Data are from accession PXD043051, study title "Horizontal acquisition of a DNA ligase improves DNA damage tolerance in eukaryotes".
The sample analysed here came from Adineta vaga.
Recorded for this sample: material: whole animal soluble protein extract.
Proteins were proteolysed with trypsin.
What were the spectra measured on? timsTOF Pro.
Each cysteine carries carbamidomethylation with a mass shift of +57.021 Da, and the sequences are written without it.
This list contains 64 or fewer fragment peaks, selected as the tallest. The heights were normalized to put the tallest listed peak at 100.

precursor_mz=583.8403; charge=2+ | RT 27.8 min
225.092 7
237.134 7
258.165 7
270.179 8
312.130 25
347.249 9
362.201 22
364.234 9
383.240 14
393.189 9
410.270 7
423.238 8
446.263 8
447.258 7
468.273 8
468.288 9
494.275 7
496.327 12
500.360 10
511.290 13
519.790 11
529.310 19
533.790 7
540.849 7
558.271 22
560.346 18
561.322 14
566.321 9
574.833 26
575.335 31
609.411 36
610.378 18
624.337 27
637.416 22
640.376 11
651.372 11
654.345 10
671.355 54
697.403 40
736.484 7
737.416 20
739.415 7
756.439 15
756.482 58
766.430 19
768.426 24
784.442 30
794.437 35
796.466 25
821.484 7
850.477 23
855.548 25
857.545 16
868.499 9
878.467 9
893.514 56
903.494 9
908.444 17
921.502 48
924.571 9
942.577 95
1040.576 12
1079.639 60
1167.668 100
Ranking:
#1 SHSVFLIHVK	99%
Formula: C55H87N15O13 | Theoretical neutral mass: 1165.6608 Da | Precursor mass error: +4.5 ppm | Matched intensity: 46% | Bond coverage: 8 of 9 | Neutral mass: 1165.666 Da | Order not fixed by the main ion series: V9-K10
Ion assignments: y3 383.240 | y4 496.327 | y5 609.411 | y6 756.482 | y7 855.548 | y8 942.577 | y9 1079.639 | b3 312.130 | b5 558.271 | b6 671.355 | b7 784.442 | b8 921.502 | y8-H2O 924.571 | b4-H2O 393.189 | b7-H2O 766.430 | b8-H2O 903.494 | a7 756.439 | precursor-H2O²⁺ 574.833 | precursor-NH3²⁺ 575.335 | internal-HV 237.134 | internal-LIH 364.234